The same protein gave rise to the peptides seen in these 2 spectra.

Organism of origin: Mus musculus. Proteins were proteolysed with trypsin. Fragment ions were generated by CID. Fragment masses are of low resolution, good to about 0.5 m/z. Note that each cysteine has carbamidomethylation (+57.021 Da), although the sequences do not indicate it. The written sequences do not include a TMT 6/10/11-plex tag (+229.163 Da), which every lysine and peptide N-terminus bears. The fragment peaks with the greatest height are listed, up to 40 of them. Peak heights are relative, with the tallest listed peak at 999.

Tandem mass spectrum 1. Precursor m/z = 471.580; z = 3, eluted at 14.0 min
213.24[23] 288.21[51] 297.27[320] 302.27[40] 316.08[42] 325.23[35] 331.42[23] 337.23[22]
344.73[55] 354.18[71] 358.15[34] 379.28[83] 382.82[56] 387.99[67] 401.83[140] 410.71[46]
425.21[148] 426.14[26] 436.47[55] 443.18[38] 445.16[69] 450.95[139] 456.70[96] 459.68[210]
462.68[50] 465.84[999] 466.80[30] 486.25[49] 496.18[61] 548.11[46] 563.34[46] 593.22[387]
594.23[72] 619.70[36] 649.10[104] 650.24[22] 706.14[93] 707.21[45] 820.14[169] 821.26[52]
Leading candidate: TCGTGNPAHLR
Estimated confidence: 0.99
Other possibilities: none in contention
Marked peaks:
mz,ion
425.21,y3
496.18,y4
593.22,y5
297.27,y5^2
382.82,y7^2
548.11,b3
649.10,b4
706.14,b5
820.14,b6
410.71,b6^2
459.68,b7^2
563.34,b9^2
619.70,b10^2
401.83,b6-18^2
465.84,prec-18^3
426.14,y3 13C
594.23,y5 13C
650.24,b4 13C
821.26,b6 13C

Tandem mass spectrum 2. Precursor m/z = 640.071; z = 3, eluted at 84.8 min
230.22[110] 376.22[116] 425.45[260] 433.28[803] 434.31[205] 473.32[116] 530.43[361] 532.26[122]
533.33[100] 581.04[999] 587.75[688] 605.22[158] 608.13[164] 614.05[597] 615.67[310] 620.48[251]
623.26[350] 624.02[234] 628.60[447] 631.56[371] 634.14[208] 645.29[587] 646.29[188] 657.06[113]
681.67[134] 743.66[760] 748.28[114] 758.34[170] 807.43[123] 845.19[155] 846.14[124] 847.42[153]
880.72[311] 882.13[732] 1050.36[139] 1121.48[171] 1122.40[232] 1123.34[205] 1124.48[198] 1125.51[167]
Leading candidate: YVKPITLPDGK
Estimated confidence: 0.99
Other possibilities: none in contention
Marked peaks:
mz,ion
376.22,y1
433.28,y2
645.29,y4
758.34,y5
425.45,b3^2
530.43,b5^2
581.04,b6^2
743.66,b9^2
628.60,b7-18^2
634.14,prec-18^3
434.31,y2 13C
646.29,y4 13C

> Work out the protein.
Double zinc ribbon and ankyrin repeat-containing protein 1 (Dzank1, Q8C008).

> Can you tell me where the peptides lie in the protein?
YVKPITLPDGK (68-78), TCGTGNPAHLR (313-323).

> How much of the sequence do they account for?
A total of 22 of 778 residues (3%).